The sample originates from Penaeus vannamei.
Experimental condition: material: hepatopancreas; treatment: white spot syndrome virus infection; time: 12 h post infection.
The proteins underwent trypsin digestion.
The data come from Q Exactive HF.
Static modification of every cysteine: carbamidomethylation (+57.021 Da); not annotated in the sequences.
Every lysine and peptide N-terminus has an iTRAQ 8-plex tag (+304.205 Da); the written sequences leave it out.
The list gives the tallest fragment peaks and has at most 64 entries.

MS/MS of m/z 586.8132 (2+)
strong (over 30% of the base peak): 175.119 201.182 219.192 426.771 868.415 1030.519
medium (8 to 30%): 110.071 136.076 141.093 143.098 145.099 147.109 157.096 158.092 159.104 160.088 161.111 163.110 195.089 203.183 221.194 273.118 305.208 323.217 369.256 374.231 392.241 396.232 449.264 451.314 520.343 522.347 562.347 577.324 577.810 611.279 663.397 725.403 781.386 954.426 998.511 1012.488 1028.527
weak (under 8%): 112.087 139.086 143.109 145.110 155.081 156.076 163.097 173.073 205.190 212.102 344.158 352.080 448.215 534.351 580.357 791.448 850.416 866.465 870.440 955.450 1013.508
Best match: SGLYSADR - fairly confident
Formula: C43[13C]7H81N14[15N]O17
Mass error: -1.8 ppm
Explained intensity: 26%
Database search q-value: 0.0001
Observed mass: 1171.612 Da
Peptide ends: one end was not made by the enzyme
Residues whose order the peaks leave open: S5-D7
Ions assigned: 175.119 (y1) | 448.215 (y4) | 611.279 (y5) | 781.386 (y7) | 392.241 (b1) | 449.264 (b2) | 562.347 (b3) | 725.403 (b4) | 998.511 (b7) | 158.092 (y1-NH3) | 273.118 (y2-NH3) | 344.158 (y3-NH3) | 534.351 (a3) | 577.810 (prec-H2O^2+) | 112.087 (imm. R-NH3) | 136.076 (imm. Y)